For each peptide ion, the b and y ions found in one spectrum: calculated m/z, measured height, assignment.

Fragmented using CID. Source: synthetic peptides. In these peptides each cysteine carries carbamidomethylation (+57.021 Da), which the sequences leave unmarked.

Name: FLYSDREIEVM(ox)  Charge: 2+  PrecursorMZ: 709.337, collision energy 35
	261.16;105 (b2)
	265.12;391 (y2)
	394.16;221 (y3)
	396.70;3 (y6^2)
	424.22;67 (b3)
	454.21;1 (y7^2)
	507.25;67 (y4)
	511.26;22 (b4)
	512.76;11 (b8^2)
	577.28;138 (b9^2)
	579.26;298 (y9^2)
	626.28;32 (b5)
	626.81;233 (b10^2)
	636.29;65 (y5)
	782.38;64 (b6)
	792.39;69 (y6)
	907.42;85 (y7)
	911.43;125 (b7)
	994.45;268 (y8)
	1024.51;999 (b8)
	1153.55;800 (b9)
	1157.51;388 (y9)
	1252.62;926 (b10)
	1270.60;2 (y10)

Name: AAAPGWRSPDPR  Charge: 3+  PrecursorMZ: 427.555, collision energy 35
	143.08;134 (b2)
	175.12;15 (y1)
	194.10;2 (y3^2)
	214.12;172 (b3)
	272.17;999 (y2)
	286.15;3 (y5^2)
	311.17;13 (b4)
	364.20;14 (y6^2)
	368.19;13 (b5)
	387.20;33 (y3)
	399.21;326 (b8^2)
	447.73;5 (b9^2)
	457.24;13 (y7^2)
	484.25;10 (y4)
	485.75;18 (y8^2)
	505.25;839 (b10^2)
	534.27;795 (y9^2)
	554.27;25 (b6)
	569.79;888 (y10^2)
	571.28;21 (y5)
	605.31;65 (y11^2)
	710.37;12 (b7)
	727.38;2 (y6)
	797.41;102 (b8)

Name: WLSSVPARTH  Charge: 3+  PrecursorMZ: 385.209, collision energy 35
	129.07;3 (y2^2)
	156.08;12 (y1)
	207.12;1 (y3^2)
	242.63;3 (y4^2)
	257.12;16 (y2)
	291.16;771 (y5^2)
	300.17;236 (b2)
	340.70;80 (y6^2)
	384.21;3 (y7^2)
	387.20;3 (b3)
	413.23;10 (y3)
	427.73;999 (y8^2)
	449.25;2 (b8^2)
	474.23;15 (b4)
	484.26;229 (y4)
	484.27;229 (y9^2)
	499.77;6 (b9^2)
	573.30;11 (b5)
	581.32;323 (y5)
	670.36;1 (b6)
	680.38;5 (y6)
	767.42;4 (y7)
	854.45;1 (y8)

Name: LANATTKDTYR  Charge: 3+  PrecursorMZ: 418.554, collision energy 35
	175.12;10 (y1)
	185.13;78 (b2)
	220.12;2 (y3^2)
	277.63;5 (y4^2)
	299.17;8 (b3)
	338.18;13 (y2)
	350.70;11 (b7^2)
	370.21;12 (b4)
	392.20;32 (y6^2)
	408.22;23 (b8^2)
	439.23;14 (y3)
	442.73;34 (y7^2)
	458.74;4 (b9^2)
	471.26;4 (b5)
	478.25;51 (y8^2)
	535.27;999 (y9^2)
	540.27;11 (b10^2)
	554.26;37 (y4)
	570.79;524 (y10^2)
	682.35;2 (y5)
	700.40;1 (b7)
	783.40;1 (y6)
	815.43;1 (b8)
	884.45;1 (y7)

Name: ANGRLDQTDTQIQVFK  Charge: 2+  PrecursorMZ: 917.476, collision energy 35
	294.18;97 (y2)
	393.25;93 (y3)
	399.21;61 (b4)
	486.23;34 (b9^2)
	512.29;55 (b5)
	521.31;161 (y4)
	600.78;141 (b11^2)
	604.32;25 (y10^2)
	627.32;764 (b6)
	634.39;172 (y5)
	657.33;125 (b12^2)
	718.38;10 (y12^2)
	721.36;110 (b13^2)
	755.38;167 (b7)
	762.45;222 (y6)
	770.89;289 (b14^2)
	796.43;38 (y13^2)
	824.94;112 (y14^2)
	856.43;132 (b8)
	863.50;953 (y7)
	881.96;98 (y15^2)
	971.45;999 (b9)
	978.53;78 (y8)
	1072.50;84 (b10)
	1079.57;81 (y9)
	1200.56;335 (b11)
	1207.63;371 (y10)
	1313.64;503 (b12)
	1322.66;76 (y11)
	1435.74;76 (y12)
	1441.70;359 (b13)
	1540.77;512 (b14)
	1591.84;11 (y13)
	1648.87;7 (y14)
	1687.84;110 (b15)